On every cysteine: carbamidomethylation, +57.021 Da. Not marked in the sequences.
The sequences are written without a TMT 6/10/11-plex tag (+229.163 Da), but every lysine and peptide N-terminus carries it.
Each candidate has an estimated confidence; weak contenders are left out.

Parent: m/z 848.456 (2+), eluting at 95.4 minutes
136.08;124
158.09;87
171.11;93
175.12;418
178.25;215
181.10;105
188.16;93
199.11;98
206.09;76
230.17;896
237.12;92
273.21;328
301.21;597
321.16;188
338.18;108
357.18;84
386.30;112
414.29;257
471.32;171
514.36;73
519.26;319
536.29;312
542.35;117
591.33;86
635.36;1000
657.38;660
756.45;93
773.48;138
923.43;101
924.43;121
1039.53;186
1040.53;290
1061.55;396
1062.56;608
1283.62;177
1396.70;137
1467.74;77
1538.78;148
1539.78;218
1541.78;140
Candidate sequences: {"ALGADVW[+3.9949]DVPTYR": "90%"}
Calculated mass: 1694.8831 Da
Explained intensity: 73%
From protein: uroporphyrinogen-III C-methyltransferase (Dhaf_3353, B8G2M1)
Position in protein: 402-414
Residues the ladder does not order: W7-D8, P10-T11
Interpreted peaks:
ion	m/z
y5	635.36
whole tag	230.17
b5	657.38
b1	301.21
y1	175.12
b8	1061.55
a1	273.21
y4-17	519.26
y4	536.29
b2	414.29
y2-17	321.16
y8	1039.53
b3	471.32
imm. Y	136.08
b4	542.35
a2	386.30
y2	338.18
internal PT-18	181.10
y7-17	923.43
internal PT	199.11
internal LG	171.11
b6	756.45
y1-17	158.09
internal LGAD	357.18
a4	514.36

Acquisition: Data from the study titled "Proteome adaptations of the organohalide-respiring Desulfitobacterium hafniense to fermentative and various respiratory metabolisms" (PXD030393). Species: Desulfitobacterium hafniense DCB-2. Sample conditions: strain: DCB-2; material: cells; extract: OFF-Gel peptide fraction; fraction: 01. The digestion used trypsin. The mass spectrometer used was Orbitrap Fusion Lumos, with HCD as the fragmentation method.